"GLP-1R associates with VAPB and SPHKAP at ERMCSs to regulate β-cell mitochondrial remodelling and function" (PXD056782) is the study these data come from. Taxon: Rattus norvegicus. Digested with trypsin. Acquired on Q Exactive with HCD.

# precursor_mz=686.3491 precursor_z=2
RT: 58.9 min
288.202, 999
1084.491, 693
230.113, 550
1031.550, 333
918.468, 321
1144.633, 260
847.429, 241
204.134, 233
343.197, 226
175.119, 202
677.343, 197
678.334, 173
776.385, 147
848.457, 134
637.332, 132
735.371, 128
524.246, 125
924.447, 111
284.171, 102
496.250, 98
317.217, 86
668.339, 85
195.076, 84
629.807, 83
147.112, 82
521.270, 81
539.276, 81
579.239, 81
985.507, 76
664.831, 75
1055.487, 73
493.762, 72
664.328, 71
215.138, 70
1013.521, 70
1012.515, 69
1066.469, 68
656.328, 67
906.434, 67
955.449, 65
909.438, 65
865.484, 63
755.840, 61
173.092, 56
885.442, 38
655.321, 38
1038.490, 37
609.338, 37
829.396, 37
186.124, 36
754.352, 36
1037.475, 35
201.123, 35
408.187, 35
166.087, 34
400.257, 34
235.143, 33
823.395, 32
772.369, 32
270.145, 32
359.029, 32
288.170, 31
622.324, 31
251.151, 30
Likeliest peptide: ISDAHLADTMIGK
Probability: 99%
Modified residues: none | Chemical formula: C58H98N16O20S | Matched intensity: 24% | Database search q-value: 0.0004 | Observed mass: 1370.684 Da | Stretches of unproven order: D3-A4
Fragment matches:
288.202, 999 ?
1084.491, 693 ?
230.113, 550 ?
1031.550, 333 ?
918.468, 321 ?
1144.633, 260 ?
847.429, 241 ?
204.134, 233 y2+
343.197, 226 ?
175.119, 202 ?
677.343, 197 parent-H2O++
678.334, 173 ?
776.385, 147 ?
848.457, 134 y8+
637.332, 132 b6+
735.371, 128 y7+
524.246, 125 b5+
924.447, 111 b9+
284.171, 102 ?
496.250, 98 a5+
317.217, 86 y3+
668.339, 85 ?
195.076, 84 ?
629.807, 83 y12++
147.112, 82 y1+
521.270, 81 ?
539.276, 81 ?
579.239, 81 ?
985.507, 76 y9+
664.831, 75 ?
1055.487, 73 b10+
493.762, 72 ?
664.328, 71 y6+
215.138, 70 ?
1013.521, 70 ?
1012.515, 69 ?
1066.469, 68 ?
656.328, 67 ?
906.434, 67 b9-H2O+
955.449, 65 ?
909.438, 65 ?
865.484, 63 ?
755.840, 61 ?
173.092, 56 ?
885.442, 38 ?
655.321, 38 ?
1038.490, 37 ?
609.338, 37 a6+
829.396, 37 ?
186.124, 36 y2-H2O+
754.352, 36 ?
1037.475, 35 b10-H2O+
201.123, 35 b2+
408.187, 35 ?
166.087, 34 ?
400.257, 34 ?
235.143, 33 ?
823.395, 32 b8+
772.369, 32 ?
270.145, 32 ?
359.029, 32 ?
288.170, 31 ?
622.324, 31 ?
251.151, 30 ?